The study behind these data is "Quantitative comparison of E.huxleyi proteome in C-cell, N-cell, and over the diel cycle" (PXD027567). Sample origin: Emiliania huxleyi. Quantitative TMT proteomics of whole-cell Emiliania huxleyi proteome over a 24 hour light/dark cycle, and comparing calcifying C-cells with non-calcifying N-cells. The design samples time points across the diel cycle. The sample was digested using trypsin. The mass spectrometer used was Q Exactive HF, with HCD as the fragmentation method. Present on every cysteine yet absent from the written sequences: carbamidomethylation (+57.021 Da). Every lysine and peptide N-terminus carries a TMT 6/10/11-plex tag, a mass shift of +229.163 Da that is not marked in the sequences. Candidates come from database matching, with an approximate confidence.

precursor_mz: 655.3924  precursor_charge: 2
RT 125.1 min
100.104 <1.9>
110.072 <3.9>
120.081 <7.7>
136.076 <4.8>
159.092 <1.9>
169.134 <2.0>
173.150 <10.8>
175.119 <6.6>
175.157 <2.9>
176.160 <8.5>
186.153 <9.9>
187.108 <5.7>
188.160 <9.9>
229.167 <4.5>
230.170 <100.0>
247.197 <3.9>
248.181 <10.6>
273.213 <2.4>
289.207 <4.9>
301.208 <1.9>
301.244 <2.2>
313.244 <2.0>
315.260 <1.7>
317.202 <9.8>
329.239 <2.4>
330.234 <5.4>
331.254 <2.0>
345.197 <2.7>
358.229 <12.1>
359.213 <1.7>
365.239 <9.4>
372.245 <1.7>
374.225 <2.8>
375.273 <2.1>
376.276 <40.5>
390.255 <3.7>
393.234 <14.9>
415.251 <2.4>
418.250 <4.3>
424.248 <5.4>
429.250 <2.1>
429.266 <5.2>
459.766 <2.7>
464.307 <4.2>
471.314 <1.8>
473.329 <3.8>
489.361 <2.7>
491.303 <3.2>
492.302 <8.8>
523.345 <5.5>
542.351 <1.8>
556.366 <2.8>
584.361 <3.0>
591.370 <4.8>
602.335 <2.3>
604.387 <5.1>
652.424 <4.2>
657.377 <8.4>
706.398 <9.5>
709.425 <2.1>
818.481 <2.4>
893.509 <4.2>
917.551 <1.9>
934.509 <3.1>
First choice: YVVDIDK
Probability: 0.99
Alternative assignments: none
Modified residues: only the fixed ones
Elemental formula: C55[13C]8H102N10[15N]2O17
Calculated monoisotopic mass: 1308.7695 Da
Mass error: +0.6 ppm
Intensity explained: 50%
Bond coverage: 6 of 6
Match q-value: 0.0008
Observed mass: 1308.770 Da
Stretches of unproven order: none
Fragment assignments: 136.076 immonium Y | 230.170 intact tag | 365.239 a(1) | 376.276 y(1) | 393.234 b(1) | 464.307 a(2) | 491.303 y(2) | 492.302 b(2) | 591.370 b(3) | 604.387 y(3) | 706.398 b(4) | 818.481 y(5) | 917.551 y(6) | 934.509 b(6)